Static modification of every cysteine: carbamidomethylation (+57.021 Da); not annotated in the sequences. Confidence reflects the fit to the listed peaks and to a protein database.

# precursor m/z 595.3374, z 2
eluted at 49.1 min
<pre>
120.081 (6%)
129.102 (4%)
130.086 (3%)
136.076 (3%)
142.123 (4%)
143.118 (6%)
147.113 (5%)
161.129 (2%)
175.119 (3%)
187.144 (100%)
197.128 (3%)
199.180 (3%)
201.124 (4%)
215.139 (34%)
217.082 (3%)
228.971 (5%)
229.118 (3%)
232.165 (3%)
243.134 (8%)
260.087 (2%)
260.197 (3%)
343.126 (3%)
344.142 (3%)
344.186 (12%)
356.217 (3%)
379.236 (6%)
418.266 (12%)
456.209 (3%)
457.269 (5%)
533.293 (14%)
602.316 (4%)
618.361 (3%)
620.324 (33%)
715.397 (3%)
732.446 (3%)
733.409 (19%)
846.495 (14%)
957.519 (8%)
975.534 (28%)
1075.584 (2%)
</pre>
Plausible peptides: {"TIELISN(deam)GTIK": "secure"}
Modified residues: deamidation on N7 | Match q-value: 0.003 | Precursor neutral mass: 1188.660 Da
Ion assignments:
147.113 y1
260.197 y2
418.266 y4
533.293 y5
620.324 y6
733.409 y7
846.495 y8
975.534 y9
215.139 b2
344.186 b3
457.269 b4
129.102 y1-H2O
130.086 y1-NH3
602.316 y6-H2O
715.397 y7-H2O
957.519 y9-H2O
197.128 b2-H2O
187.144 a2
201.124 int(IS)
243.134 int(IE)
260.087 int(SN(deam)G)
356.217 int(IEL)

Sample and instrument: Recorded for this sample: organism: Metallosphaera javensis; material: whole cells; treatment: none (host monoculture). Proteins were cut into peptides with trypsin. Which instrument and fragmentation? Orbitrap Exploris 480 and HCD.